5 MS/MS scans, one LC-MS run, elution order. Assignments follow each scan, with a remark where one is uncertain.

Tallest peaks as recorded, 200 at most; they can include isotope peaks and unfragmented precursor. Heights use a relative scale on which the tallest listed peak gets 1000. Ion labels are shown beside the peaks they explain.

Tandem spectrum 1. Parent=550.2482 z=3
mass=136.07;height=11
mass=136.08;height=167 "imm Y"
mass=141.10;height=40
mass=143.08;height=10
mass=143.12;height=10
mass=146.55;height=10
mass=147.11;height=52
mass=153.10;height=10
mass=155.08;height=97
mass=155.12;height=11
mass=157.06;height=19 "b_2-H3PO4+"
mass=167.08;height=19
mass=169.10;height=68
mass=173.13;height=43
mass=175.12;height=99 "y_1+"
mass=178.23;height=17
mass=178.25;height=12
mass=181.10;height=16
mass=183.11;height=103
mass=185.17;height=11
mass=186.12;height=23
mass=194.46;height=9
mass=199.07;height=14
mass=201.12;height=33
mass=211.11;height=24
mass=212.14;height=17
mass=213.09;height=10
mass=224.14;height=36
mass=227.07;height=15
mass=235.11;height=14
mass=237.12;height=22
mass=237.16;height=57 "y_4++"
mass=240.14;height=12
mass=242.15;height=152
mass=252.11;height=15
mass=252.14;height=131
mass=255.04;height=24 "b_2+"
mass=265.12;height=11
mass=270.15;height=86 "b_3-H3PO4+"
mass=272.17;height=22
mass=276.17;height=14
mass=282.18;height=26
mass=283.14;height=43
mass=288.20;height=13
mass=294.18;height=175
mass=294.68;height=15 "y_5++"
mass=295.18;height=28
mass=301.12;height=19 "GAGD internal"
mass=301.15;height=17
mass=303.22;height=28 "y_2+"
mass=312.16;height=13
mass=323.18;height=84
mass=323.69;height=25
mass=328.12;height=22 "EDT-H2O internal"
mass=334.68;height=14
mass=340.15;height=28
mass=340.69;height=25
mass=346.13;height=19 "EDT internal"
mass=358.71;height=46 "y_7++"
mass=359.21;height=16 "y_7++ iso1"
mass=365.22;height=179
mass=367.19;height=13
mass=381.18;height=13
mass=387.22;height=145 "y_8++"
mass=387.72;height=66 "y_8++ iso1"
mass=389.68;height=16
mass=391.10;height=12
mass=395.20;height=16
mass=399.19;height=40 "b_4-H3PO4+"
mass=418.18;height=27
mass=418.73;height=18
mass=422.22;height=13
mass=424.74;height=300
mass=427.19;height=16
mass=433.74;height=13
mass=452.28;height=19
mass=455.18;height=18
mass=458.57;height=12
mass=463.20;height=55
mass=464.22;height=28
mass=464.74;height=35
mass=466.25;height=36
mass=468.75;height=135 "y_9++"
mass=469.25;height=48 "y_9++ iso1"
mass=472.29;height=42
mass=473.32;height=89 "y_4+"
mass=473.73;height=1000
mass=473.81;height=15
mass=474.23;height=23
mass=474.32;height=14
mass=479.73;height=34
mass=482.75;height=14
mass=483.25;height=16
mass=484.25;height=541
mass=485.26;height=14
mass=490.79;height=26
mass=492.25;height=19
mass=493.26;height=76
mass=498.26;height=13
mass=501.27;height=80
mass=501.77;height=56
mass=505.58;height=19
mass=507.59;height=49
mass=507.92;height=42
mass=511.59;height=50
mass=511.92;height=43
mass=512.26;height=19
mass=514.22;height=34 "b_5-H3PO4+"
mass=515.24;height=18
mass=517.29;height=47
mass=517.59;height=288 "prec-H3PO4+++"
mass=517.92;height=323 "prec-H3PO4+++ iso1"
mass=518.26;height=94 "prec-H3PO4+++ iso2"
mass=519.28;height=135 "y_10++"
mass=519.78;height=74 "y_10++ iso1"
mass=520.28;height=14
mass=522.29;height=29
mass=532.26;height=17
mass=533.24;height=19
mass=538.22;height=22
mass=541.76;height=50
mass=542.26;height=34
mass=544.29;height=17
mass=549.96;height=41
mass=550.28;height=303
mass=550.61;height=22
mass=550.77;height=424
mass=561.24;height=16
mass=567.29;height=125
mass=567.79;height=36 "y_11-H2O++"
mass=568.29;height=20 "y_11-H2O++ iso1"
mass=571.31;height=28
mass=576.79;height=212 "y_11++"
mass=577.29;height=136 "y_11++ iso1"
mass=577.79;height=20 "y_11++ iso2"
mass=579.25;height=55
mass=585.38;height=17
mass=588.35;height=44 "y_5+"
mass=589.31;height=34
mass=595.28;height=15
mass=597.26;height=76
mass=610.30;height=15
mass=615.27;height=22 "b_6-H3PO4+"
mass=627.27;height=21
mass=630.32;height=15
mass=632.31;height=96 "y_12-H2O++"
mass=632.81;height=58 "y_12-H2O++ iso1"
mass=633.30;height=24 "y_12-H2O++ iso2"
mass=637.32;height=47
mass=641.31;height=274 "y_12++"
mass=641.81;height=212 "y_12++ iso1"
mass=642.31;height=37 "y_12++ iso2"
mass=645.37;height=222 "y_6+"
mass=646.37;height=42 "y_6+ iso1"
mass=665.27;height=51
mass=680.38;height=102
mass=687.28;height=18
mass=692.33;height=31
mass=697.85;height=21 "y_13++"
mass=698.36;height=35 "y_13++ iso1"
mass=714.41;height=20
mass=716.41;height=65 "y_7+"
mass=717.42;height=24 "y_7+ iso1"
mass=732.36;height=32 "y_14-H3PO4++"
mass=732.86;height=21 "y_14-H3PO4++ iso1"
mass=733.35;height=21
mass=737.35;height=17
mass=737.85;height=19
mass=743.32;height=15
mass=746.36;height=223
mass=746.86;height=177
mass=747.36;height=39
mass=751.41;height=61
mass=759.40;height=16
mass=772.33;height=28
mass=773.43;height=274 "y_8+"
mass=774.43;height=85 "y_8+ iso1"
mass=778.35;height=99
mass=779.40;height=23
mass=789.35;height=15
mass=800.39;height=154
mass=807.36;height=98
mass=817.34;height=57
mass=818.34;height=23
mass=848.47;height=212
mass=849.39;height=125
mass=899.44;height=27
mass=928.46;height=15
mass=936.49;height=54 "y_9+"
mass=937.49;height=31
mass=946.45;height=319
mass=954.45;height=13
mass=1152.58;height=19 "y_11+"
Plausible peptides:
  SS(+79.97)LEDTYGAGDGLKR, moderate, 70%
  S(+79.97)SLEDTYGAGDGLKR, very low, 25%
These differ only in where the modification sits.

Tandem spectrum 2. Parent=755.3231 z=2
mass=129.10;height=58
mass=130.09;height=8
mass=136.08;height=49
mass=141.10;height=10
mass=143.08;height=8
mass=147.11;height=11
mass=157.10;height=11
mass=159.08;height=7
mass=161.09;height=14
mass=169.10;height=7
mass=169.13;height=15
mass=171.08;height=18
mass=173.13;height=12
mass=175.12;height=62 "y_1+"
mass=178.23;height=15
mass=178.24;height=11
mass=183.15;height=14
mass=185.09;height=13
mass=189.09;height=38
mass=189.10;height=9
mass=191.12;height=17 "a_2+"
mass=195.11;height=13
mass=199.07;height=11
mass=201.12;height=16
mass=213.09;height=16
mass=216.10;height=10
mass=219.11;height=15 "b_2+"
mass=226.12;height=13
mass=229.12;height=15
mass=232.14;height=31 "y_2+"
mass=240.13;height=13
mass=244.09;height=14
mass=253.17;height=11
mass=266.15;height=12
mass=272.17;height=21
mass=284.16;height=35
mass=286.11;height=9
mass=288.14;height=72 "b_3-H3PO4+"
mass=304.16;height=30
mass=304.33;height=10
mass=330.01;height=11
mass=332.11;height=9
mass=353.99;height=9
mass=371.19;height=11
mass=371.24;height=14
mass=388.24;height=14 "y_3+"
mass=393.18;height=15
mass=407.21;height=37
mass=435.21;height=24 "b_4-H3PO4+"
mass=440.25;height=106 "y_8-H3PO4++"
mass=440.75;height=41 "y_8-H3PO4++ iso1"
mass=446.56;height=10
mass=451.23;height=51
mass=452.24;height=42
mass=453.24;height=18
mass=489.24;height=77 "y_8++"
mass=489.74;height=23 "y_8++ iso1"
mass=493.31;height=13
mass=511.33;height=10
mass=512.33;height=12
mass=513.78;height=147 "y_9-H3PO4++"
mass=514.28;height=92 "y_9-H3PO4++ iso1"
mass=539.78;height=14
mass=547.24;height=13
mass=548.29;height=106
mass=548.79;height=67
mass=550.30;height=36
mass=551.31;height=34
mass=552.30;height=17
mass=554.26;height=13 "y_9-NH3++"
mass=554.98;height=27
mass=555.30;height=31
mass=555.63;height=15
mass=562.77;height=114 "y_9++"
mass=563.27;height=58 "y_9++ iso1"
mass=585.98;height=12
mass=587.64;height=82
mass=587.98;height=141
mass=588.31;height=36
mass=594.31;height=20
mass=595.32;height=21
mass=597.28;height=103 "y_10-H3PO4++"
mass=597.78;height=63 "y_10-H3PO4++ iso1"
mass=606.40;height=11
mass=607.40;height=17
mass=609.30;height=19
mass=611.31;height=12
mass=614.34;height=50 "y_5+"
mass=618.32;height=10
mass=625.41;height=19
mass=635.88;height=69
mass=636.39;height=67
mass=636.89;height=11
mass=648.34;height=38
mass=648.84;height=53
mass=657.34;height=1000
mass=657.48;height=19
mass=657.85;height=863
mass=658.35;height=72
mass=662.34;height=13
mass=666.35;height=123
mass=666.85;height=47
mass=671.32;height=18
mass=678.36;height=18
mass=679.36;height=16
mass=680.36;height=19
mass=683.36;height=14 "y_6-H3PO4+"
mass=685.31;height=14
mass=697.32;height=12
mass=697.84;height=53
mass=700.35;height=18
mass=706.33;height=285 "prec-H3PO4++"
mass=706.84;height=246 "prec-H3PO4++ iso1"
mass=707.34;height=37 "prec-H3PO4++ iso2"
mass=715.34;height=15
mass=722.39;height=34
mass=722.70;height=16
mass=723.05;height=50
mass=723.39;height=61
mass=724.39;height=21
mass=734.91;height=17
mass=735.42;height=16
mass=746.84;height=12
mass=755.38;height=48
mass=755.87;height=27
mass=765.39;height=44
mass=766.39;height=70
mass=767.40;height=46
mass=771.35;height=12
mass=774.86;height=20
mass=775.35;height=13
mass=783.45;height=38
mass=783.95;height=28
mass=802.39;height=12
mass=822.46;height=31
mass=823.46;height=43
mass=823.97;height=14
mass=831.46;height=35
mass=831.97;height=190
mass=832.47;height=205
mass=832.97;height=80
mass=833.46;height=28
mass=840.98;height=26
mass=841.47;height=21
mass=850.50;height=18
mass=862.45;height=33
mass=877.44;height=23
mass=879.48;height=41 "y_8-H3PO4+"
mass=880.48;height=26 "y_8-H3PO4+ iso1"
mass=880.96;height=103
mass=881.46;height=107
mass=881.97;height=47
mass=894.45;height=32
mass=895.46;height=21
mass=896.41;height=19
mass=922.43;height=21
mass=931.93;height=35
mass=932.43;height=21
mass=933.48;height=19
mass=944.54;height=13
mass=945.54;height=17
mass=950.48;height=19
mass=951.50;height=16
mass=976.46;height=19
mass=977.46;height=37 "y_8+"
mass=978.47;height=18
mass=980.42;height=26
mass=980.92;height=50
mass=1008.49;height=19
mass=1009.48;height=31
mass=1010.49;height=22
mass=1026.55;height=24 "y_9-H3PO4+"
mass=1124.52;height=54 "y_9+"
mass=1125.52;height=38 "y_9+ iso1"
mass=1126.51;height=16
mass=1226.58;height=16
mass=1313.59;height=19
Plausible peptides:
  AFS(+79.97)FPVS(+79.97)PERGR, very high, 99%
Modified residues: phosphorylation on S3 and phosphorylation on S7
Precursor error: +6.8 ppm
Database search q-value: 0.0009

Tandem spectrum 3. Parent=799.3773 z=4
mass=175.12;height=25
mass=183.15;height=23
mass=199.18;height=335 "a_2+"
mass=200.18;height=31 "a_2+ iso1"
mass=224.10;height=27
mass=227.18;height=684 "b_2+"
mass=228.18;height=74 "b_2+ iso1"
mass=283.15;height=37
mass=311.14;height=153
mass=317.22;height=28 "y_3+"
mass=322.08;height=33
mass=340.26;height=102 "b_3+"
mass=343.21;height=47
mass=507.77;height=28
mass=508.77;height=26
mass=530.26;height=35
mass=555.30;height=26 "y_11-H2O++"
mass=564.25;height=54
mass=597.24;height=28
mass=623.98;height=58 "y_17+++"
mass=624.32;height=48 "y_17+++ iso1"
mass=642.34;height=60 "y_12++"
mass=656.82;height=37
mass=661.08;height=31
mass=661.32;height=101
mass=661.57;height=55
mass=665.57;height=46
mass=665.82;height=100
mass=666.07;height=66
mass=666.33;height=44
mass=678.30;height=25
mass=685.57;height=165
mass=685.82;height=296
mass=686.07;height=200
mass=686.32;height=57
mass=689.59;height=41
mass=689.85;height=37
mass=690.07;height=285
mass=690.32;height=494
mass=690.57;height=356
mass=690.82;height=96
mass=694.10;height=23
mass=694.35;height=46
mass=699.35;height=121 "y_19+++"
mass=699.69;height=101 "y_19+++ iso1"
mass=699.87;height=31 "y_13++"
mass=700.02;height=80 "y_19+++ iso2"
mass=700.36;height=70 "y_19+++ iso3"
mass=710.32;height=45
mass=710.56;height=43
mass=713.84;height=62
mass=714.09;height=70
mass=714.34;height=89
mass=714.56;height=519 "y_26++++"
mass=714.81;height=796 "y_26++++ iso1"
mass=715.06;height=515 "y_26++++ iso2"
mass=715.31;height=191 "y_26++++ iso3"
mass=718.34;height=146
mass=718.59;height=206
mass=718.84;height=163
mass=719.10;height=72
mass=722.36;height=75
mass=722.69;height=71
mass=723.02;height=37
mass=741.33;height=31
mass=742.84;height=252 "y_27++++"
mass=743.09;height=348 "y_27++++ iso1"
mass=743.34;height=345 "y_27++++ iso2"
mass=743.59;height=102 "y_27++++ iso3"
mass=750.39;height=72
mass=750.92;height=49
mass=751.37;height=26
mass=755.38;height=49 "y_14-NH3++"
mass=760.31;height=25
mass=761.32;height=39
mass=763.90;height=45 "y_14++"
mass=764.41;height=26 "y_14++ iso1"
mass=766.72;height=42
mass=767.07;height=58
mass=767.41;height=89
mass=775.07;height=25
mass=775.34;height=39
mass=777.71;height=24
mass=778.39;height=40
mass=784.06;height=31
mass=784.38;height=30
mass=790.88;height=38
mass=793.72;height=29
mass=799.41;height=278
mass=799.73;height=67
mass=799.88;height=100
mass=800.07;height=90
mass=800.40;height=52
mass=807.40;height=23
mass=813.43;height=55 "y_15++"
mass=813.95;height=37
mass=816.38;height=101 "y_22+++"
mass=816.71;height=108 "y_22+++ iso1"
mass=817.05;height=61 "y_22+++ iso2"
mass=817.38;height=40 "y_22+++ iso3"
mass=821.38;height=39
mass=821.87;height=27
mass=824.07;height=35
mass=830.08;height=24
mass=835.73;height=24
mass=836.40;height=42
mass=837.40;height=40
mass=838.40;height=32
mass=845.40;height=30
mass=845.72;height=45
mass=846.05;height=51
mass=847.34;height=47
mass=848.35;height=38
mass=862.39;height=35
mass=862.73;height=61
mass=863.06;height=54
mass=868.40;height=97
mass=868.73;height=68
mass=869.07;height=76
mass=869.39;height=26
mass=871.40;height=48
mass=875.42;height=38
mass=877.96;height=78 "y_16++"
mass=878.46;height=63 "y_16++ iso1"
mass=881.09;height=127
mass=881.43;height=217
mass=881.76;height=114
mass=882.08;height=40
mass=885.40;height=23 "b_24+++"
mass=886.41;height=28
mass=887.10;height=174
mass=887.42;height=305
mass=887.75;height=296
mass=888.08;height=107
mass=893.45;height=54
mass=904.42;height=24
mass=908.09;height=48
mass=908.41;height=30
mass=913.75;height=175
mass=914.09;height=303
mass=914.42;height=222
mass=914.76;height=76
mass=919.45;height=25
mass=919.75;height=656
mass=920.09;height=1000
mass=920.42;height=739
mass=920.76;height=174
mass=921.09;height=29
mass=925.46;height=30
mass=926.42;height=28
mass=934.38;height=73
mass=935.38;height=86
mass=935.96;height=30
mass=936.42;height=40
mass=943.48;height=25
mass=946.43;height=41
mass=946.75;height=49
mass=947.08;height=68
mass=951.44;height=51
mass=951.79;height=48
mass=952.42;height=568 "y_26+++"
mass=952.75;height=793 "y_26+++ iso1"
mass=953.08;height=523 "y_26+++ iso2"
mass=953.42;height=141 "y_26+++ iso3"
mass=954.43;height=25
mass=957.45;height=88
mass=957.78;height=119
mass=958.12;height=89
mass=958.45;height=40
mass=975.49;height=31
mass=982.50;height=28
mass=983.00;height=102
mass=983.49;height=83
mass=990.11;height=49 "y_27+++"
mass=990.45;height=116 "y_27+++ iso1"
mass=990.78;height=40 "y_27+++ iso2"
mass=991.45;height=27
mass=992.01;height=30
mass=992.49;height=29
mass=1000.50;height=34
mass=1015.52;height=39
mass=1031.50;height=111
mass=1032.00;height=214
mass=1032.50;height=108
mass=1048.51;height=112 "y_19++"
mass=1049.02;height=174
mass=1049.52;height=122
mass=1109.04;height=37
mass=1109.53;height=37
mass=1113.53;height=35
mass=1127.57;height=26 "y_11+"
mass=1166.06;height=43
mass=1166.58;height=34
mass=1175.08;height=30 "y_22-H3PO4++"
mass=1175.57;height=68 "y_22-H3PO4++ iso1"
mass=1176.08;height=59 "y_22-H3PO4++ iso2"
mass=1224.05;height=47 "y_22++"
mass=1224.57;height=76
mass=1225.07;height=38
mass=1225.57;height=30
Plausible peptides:
  LLLPGSS(+79.97)PSS(+79.97)PEDEVKDREGEVTASHGLK, low, 50%
  LLLPGS(+79.97)SPSS(+79.97)PEDEVKDREGEVTASHGLK, very low, 10%
  LLLPGSS(+79.97)PS(+79.97)SPEDEVKDREGEVTASHGLK, very low, 10%
  LLLPGS(+79.97)S(+79.97)PSSPEDEVKDREGEVTASHGLK, very low, 10%
These differ only in where the modification sits.

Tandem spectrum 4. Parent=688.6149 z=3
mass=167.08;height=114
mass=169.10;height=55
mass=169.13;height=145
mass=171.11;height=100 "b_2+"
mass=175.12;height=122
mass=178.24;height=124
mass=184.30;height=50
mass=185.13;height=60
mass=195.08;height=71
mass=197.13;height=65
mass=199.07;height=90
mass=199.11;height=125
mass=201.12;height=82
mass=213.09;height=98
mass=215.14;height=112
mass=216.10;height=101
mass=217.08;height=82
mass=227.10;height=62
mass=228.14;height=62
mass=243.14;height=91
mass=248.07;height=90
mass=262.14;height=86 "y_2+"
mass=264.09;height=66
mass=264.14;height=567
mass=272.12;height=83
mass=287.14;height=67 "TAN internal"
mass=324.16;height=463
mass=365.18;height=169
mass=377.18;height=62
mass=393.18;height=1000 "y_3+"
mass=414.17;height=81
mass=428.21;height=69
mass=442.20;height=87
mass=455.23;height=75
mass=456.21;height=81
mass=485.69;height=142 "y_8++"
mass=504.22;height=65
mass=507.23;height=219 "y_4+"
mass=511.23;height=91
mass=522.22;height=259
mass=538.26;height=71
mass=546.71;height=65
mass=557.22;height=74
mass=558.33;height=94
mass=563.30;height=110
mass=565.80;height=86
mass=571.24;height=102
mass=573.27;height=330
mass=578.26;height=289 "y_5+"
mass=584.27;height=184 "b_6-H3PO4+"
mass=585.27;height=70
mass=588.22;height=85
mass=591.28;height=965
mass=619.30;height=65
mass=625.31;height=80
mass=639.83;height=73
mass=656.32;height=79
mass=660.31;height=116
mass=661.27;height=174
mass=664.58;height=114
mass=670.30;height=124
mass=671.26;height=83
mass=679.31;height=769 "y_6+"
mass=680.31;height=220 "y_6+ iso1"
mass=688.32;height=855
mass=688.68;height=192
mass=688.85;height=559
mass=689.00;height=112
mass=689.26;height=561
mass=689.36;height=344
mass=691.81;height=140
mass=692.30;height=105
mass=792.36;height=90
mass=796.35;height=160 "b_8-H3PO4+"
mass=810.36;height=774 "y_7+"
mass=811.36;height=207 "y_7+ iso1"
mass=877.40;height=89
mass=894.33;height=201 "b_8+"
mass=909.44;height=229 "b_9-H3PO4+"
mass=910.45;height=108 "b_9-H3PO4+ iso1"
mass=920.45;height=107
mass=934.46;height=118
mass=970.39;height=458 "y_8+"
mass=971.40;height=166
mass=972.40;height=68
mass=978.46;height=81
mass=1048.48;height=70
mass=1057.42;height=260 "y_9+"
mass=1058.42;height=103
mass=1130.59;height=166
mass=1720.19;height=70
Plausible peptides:
  GISQS(+79.97)EPDLSC(+57.02)MTANMDK, low, 55%
  GIS(+79.97)QSEPDLSC(+57.02)MTANMDK, low, 40%
These differ only in where the modification sits.

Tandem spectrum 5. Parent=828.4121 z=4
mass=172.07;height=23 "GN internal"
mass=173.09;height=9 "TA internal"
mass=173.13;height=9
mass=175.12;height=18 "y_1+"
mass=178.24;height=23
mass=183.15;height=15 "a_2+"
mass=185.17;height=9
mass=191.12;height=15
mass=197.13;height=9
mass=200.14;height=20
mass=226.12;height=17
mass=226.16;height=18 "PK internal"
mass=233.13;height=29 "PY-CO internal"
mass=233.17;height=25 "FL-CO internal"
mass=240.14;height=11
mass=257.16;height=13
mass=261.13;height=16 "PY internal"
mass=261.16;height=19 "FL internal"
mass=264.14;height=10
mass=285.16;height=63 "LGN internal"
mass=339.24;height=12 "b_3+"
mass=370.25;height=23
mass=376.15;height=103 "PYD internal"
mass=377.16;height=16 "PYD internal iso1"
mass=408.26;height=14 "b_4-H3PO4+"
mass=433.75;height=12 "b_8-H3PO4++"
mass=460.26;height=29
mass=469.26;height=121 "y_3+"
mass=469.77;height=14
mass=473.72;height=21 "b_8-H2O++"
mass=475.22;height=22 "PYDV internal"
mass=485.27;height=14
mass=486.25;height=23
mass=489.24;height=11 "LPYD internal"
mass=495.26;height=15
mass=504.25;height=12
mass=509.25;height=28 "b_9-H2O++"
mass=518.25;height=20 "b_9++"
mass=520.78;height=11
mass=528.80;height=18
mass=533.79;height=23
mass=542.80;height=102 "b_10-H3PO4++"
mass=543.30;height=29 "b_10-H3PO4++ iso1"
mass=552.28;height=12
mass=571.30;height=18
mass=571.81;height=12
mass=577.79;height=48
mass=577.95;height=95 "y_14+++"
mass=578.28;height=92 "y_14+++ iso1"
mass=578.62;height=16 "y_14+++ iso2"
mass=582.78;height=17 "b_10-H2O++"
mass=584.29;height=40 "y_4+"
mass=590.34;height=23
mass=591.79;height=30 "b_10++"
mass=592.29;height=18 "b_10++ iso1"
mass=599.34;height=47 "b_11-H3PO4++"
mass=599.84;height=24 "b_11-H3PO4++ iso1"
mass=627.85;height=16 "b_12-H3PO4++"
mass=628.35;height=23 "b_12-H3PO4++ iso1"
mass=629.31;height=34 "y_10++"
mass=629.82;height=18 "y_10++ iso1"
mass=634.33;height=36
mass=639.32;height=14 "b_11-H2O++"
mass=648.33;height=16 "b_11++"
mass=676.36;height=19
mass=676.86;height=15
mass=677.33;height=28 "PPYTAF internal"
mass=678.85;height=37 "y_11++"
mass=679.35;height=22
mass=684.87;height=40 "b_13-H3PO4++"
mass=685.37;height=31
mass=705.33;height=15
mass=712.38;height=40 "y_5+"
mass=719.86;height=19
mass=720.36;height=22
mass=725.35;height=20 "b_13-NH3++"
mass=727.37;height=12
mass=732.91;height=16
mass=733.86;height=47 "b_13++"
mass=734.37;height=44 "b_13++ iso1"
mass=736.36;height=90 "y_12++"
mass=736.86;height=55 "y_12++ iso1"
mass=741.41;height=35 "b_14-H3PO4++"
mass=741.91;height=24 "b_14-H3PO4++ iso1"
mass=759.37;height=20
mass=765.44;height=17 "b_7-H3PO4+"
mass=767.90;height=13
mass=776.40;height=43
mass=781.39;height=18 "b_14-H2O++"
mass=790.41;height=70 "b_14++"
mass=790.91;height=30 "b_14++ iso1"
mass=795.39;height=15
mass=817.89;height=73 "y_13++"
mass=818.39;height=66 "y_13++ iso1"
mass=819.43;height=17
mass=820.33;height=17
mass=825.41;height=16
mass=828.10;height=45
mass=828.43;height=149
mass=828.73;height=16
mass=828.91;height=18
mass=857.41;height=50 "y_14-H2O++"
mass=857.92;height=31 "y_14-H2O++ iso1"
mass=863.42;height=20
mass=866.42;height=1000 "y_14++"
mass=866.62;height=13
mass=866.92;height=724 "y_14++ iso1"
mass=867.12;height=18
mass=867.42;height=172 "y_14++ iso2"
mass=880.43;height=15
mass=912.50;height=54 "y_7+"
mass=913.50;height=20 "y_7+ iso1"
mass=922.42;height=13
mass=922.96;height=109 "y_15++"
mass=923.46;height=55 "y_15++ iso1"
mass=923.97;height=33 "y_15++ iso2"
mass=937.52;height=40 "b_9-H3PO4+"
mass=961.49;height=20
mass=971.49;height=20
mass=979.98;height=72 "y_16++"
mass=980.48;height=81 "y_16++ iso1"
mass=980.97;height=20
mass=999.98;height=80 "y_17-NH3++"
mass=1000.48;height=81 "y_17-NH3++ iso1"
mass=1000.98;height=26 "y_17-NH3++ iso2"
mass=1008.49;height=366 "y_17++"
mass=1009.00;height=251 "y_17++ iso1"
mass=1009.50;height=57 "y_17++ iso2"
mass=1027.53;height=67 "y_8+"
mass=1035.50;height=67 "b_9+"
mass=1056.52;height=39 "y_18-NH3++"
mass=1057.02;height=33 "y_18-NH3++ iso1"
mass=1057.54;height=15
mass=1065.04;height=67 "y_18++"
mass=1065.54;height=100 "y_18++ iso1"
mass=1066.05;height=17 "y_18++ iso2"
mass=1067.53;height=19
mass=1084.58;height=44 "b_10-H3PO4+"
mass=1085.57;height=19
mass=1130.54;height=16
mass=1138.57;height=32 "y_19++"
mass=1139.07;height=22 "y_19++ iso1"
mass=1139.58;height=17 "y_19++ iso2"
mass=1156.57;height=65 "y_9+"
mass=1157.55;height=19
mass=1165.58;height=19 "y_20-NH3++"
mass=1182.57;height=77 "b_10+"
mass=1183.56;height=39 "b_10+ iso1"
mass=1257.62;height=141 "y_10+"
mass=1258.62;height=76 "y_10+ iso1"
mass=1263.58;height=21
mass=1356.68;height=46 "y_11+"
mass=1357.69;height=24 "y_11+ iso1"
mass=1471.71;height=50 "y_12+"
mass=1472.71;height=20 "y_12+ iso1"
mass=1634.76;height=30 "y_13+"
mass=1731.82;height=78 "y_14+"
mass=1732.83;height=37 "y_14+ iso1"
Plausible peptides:
  LPKS(+79.97)PPYTAFLGNLPYDVTEDSIKDFFR, very high, 98%
Modified residues: phosphorylation on S4
Precursor error: +5.9 ppm
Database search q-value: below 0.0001

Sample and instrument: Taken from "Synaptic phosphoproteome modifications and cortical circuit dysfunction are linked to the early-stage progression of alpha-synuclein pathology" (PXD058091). Taxon: Mus musculus. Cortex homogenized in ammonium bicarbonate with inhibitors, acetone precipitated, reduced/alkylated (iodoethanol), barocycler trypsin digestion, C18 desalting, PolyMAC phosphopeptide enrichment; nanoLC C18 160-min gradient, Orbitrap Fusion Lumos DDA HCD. The sample: strain: C57; material: sensorimotor cortex homogenate; treatment: alpha-synuclein preformed fibrils; time: 3 months post-injection; extract: phosphopeptide enrichment (PolyMAC). The digestion used trypsin. Run on Orbitrap Fusion Lumos, fragmented with HCD.